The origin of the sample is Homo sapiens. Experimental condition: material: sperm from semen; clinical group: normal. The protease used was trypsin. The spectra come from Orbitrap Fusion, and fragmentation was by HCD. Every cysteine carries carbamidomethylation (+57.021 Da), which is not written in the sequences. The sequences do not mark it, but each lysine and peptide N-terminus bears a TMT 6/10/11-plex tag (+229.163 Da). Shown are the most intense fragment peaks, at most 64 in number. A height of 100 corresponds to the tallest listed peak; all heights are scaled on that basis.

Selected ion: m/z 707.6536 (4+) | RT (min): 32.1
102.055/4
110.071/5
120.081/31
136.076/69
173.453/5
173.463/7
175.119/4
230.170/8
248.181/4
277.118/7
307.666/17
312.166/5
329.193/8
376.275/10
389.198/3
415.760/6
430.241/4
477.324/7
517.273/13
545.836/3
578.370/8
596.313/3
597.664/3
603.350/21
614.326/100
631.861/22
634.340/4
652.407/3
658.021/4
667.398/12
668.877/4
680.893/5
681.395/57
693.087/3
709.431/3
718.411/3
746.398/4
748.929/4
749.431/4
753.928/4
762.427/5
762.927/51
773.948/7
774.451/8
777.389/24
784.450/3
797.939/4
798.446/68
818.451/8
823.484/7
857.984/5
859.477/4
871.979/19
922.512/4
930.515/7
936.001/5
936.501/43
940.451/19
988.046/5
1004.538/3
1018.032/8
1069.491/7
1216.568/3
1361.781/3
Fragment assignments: y1 = 376.275 | y2 = 477.324 | y3 = 578.370 | b7 2+ = 652.407 | b8 2+ = 709.431 | b9 2+ = 773.948 | b10 2+ = 823.484 | b13 2+ = 988.046 | b11-H2O 2+ = 857.984 | b12-NH3 2+ = 922.512 | imm. E = 102.055 | imm. F = 120.081 | cleaved tag = 230.170 | b9 2+ iso1 = 774.451
Sequence: VLFEKEVNEVSQNFQTTK (confidence 90%)
PTMs: only the fixed ones | Molecular formula: C119[13C]12H210N27[15N]3O38 | Explained intensity: 14% | Backbone bonds with an ion: 8 of 17 | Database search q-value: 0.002 | Measured neutral mass: 2826.585 Da | Residues whose order the peaks leave open: V1-V7, S11-N13, F14-Q15